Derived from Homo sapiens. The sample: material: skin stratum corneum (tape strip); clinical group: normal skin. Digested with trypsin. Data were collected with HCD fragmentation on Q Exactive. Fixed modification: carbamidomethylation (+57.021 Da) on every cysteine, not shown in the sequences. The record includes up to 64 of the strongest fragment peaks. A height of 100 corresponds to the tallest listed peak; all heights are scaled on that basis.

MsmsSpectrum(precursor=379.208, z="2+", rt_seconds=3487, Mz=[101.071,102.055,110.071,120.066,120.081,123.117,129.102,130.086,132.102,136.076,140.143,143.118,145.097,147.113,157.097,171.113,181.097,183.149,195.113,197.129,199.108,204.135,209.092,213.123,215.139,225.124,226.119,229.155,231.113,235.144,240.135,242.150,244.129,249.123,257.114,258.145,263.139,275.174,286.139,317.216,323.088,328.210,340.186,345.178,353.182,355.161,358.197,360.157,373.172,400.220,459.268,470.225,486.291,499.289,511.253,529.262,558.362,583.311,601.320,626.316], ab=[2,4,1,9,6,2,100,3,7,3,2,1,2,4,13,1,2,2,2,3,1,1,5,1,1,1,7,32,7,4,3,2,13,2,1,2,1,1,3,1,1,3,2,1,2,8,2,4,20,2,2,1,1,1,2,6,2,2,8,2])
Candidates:
- GVDKEPL | 95%
Modified residues: none
Backbone bonds with an ion: 5 of 6
Taxon: Homo sapiens
Cleavage: one end was not made by the enzyme
Order taken from the database: G1-V2
Labelled peaks: 132.10 is y1 | 229.16 is y2 | 358.20 is y3 | 486.29 is y4 | 601.32 is y5 | 157.10 is b2 | 400.22 is b4 | 529.26 is b5 | 626.32 is b6 | 340.19 is y3-H2O | 583.31 is y5-H2O | 511.25 is b5-H2O | 129.10 is a2 | 244.13 is a3 | 240.14 is internal KE-H2O | 258.15 is internal KE | 355.16 is internal DKE-H2O | 373.17 is internal DKE | 470.23 is internal DKEP | 102.06 is immonium E